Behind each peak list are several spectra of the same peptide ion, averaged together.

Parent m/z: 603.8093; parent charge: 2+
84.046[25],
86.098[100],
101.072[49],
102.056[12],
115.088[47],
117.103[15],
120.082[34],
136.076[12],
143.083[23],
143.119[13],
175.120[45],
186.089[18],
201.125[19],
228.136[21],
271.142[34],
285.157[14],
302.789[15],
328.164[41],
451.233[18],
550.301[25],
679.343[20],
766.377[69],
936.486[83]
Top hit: (carb)-VQGLSEVFER - 99%
Molecular formula: C52H83N15O18 | Calculated mass: 1205.6041 Da | Matched intensity: 88% | Bonds covered: 8 of 9 | Organism: Escherichia coli | Residues whose order the peaks leave open: F8-E9
Fragment assignments:
y1: 175.120
y3: 451.233
y4: 550.301
y5: 679.343
y6: 766.377
y8: 936.486
b1: 143.083
b2: 271.142
b3: 328.164
a1: 115.088
int QG: 186.089
int LS: 201.125
imm(E-H2O): 84.046
imm(L/I): 86.098
imm(Q): 101.072
imm(E): 102.056
imm(F): 120.082

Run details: organism=Escherichia coli. Fragmentation was carried out by HCD.